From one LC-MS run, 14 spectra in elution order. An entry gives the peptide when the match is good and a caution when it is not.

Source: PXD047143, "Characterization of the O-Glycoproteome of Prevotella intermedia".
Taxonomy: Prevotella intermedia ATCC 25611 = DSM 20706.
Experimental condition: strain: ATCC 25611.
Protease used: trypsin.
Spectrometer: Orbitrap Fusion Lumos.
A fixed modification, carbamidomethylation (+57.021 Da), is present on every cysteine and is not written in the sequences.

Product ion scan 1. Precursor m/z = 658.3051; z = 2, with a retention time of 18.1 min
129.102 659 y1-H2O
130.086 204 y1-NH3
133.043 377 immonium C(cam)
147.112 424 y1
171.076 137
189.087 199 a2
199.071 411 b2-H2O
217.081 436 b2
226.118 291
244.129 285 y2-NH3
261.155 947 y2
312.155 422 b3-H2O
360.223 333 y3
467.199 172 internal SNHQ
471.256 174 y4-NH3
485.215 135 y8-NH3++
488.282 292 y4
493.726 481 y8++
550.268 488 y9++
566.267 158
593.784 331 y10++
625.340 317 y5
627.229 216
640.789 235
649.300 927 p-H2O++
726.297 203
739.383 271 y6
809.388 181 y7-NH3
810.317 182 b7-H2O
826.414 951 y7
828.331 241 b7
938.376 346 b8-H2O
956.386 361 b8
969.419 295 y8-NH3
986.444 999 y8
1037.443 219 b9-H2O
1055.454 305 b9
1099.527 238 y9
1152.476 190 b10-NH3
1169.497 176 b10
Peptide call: ESLCSNHQVNK (prob. 0.99)
Explained intensity: 91%
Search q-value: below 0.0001

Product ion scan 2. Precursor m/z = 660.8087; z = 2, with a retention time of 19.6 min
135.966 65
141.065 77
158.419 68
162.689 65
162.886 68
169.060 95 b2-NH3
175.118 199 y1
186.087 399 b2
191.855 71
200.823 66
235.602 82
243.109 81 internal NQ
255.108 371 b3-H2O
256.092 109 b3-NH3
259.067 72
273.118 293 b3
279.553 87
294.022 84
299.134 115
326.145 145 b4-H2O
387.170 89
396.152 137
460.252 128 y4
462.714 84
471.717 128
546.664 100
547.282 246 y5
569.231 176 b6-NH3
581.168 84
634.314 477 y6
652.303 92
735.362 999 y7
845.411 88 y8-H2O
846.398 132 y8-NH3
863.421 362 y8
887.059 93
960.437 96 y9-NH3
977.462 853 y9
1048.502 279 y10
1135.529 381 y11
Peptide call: ANSANQTSSGLDR (prob. 0.99)
Explained intensity: 77%
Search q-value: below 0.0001

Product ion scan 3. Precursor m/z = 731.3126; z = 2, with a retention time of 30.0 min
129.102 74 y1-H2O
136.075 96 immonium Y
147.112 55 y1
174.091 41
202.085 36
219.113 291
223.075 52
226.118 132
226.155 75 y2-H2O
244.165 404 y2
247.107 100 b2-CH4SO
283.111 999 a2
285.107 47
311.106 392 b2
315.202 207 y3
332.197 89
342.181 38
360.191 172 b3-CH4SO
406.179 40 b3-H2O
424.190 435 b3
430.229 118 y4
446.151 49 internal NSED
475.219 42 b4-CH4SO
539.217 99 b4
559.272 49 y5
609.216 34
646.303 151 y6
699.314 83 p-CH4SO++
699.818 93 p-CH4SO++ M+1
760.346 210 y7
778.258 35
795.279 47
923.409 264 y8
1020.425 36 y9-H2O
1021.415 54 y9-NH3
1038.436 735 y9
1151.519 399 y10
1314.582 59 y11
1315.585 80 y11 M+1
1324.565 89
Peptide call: M(+15.99)YIDYNSEDAPK (prob. 0.99)
Explained intensity: 86%
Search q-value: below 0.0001

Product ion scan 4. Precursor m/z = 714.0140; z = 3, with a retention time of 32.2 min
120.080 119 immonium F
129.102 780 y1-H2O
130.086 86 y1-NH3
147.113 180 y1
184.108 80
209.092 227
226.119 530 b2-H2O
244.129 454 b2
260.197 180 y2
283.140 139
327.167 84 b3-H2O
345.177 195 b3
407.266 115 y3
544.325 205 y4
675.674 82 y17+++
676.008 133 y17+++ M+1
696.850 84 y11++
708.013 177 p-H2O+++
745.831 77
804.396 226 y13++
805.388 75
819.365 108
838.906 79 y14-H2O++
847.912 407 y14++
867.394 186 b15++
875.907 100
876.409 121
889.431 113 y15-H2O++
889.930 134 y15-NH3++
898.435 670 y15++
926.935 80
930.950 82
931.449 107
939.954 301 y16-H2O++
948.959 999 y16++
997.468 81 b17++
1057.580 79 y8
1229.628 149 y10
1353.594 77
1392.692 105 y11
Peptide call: DKTTSSQYGDELRDHFLK (prob. 0.99)
Explained intensity: 84%
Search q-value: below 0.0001

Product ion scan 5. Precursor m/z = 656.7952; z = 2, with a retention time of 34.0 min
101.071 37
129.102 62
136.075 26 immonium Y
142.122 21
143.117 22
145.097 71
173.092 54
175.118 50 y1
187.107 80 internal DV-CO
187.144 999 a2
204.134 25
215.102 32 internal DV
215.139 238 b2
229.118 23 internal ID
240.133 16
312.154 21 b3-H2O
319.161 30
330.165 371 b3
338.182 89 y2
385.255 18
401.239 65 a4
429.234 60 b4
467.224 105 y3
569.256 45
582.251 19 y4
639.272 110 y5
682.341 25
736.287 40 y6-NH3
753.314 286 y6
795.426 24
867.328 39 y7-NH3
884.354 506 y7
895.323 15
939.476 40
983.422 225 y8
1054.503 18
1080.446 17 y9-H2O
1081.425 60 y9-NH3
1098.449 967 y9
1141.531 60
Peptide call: TIDVMNGDEYR (prob. 0.99)
Explained intensity: 88%
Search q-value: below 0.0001

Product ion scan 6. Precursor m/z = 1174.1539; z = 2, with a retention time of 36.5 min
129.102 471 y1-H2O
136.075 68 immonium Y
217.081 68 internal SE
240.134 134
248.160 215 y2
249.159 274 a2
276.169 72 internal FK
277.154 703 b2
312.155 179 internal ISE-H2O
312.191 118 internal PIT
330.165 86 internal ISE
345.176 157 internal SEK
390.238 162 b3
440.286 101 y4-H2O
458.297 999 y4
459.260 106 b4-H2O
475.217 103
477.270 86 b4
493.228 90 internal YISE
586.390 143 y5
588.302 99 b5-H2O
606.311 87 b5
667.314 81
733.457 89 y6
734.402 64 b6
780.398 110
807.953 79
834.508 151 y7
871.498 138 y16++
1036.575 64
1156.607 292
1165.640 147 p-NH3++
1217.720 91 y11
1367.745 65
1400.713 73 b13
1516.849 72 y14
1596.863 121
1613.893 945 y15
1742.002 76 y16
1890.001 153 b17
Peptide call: IYISEKPGNQGVNLTFKPITK (prob. 0.99)
Explained intensity: 86%
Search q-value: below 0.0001

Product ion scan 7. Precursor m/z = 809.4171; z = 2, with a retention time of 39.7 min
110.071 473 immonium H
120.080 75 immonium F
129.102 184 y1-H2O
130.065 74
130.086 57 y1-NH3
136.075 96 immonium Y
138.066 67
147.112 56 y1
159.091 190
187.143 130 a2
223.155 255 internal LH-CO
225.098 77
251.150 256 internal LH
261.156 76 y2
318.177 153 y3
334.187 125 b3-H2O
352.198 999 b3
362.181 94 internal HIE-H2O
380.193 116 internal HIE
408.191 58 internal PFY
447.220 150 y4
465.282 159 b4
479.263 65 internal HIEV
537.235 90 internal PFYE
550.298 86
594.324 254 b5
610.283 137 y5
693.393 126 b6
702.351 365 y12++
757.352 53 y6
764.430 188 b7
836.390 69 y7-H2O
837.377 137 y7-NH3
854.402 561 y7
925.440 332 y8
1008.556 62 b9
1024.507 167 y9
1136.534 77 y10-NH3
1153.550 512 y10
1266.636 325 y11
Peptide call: TLHIEVAPFYEGNK (prob. 0.99)
Explained intensity: 93%
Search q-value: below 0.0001

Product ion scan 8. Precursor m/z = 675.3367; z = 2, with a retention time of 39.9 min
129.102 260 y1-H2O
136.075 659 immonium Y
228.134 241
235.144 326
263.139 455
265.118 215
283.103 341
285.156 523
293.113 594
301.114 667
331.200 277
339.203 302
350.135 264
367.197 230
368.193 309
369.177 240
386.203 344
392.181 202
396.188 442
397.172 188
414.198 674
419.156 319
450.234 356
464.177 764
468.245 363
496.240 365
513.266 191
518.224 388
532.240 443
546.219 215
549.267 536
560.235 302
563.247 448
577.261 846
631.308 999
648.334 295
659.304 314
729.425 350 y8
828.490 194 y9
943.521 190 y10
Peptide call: DAGYDVGLAGNIGK (prob. 0.60)

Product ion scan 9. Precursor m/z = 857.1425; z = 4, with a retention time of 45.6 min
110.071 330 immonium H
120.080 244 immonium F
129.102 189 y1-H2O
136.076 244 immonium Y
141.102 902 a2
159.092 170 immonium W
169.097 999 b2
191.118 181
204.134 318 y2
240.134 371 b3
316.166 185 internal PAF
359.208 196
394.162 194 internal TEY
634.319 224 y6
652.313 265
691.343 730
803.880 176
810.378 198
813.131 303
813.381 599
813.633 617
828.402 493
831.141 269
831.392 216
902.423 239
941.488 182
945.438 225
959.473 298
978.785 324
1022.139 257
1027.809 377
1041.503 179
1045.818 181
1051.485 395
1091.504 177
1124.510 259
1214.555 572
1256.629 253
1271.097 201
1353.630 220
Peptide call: APAFTEYLYMAGDANSWNHSDILHSPAFDGK (prob. 0.60)

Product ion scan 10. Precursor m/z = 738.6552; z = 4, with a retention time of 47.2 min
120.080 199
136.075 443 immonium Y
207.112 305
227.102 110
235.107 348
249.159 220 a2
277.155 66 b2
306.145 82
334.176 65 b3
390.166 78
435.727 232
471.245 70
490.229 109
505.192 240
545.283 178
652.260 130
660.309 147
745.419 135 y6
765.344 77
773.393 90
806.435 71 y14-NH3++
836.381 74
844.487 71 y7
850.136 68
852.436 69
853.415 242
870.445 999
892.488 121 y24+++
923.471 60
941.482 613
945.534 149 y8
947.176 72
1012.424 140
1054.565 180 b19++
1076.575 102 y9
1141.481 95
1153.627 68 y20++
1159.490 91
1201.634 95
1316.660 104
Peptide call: IYGAIQALNLHEKPVDIMTVAEELKR (prob. 0.90)
Explained intensity: 25%
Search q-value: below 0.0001
Probable second peptide in the scan: YAATTPEYDFIAPIDGFGHK, charge 3, m/z 738.35; its peaks: 235.107: b2 | 306.145: b3 | 545.283: y5 | 660.309: y6 | 773.393: y7 | 870.445: y8 | 941.482: y9 | 1012.424: b9 | 1159.490: b10 | 1201.634: y11 | 1316.660: y12

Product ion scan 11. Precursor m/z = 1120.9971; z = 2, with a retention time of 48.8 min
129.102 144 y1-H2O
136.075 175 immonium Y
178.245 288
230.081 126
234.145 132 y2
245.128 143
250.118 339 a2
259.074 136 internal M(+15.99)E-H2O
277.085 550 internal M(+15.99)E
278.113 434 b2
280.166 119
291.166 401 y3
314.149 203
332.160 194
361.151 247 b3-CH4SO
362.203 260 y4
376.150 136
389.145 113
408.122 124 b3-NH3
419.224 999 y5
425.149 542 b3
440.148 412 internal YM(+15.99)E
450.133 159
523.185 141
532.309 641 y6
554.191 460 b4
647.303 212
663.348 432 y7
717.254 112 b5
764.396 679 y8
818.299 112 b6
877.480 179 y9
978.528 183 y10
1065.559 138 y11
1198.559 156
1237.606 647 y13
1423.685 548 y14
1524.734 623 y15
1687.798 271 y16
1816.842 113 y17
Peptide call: NYM(+15.99)EYTWDGSTLTMLGAGSK (prob. 0.99)
Explained intensity: 83%
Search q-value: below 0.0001

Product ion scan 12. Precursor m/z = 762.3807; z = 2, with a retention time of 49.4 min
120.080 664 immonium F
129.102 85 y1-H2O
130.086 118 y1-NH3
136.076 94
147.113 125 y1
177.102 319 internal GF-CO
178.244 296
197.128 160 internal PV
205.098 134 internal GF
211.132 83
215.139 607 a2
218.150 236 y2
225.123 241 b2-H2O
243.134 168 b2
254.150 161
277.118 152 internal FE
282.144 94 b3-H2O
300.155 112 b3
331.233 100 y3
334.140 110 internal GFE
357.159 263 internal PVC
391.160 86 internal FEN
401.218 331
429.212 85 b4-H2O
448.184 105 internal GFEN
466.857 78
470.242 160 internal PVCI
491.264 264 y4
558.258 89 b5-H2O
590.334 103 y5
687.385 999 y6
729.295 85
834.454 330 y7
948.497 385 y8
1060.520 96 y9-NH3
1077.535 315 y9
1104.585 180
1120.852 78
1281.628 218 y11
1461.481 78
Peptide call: ELGFENFPVCIAK (prob. 0.99)
Explained intensity: 83%
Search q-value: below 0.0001

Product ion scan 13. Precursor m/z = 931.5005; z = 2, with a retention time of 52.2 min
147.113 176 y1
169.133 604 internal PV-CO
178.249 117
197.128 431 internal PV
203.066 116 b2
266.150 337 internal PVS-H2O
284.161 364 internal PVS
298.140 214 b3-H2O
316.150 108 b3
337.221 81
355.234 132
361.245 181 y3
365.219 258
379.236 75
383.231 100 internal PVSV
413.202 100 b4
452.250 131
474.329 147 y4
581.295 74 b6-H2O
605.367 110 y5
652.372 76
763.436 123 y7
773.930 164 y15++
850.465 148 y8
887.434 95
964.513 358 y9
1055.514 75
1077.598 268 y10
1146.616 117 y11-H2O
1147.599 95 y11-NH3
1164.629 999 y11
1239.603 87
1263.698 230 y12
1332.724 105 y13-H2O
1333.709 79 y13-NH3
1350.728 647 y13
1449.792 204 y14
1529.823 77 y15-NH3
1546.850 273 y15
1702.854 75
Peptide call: DSLPVSVSLNSGTMLTIK (prob. 0.99)
Explained intensity: 85%
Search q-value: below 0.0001

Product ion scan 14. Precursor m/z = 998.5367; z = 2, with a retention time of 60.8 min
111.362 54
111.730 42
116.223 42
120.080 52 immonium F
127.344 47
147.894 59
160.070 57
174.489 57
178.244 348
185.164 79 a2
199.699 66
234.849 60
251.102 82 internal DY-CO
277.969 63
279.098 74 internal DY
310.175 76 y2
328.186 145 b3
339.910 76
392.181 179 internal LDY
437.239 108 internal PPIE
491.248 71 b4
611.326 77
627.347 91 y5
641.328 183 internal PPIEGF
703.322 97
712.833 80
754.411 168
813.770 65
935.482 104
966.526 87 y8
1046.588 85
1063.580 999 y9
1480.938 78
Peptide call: VLDYLDTIPPIEGFIYK (prob. 0.90)
Explained intensity: 56%
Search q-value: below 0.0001